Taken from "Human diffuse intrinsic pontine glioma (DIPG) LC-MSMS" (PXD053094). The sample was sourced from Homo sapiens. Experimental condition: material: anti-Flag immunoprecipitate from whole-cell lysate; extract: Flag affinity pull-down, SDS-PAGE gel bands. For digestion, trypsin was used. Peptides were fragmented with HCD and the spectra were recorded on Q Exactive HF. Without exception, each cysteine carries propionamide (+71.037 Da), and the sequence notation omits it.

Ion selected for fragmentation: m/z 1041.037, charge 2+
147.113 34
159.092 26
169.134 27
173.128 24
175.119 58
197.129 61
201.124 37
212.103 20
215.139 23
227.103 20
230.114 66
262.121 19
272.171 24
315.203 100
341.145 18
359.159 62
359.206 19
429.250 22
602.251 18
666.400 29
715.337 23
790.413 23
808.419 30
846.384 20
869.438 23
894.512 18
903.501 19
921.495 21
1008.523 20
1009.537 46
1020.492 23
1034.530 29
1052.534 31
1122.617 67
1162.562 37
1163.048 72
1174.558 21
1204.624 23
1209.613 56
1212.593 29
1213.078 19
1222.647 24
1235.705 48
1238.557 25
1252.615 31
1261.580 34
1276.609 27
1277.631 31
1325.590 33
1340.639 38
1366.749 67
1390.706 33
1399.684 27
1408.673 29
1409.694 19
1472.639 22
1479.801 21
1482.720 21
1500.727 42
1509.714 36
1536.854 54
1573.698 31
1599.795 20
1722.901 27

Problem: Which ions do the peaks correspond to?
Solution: 147.113 (y1 +K) | 315.203 (y3 +PA) | 666.400 (y6 +HTI) | 894.512 (y8 +EV) | 1009.537 (y9 +D) | 1122.617 (y10 +L) | 1235.705 (y11 +I) | 1366.749 (y12 +M) | 1479.801 (y13 +L) | 1536.854 (y14 +G) | 1722.901 (y15 +W) | 230.114 (b2 +TQ) | 359.159 (b3 +E) | 602.251 (b5 +WG) | 715.337 (b6 +L) | 846.384 (b7 +M) | 201.124 (y2-NH3) | 212.103 (b2-H2O) | 341.145 (b3-H2O) | 159.092 (immonium W)

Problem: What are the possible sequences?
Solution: TQEWGLMILDEVHTIPAK, secure

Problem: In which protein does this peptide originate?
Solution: General transcription and DNA repair factor IIH helicase/translocase subunit XPB (ERCC3, P19447), residues 432 to 449.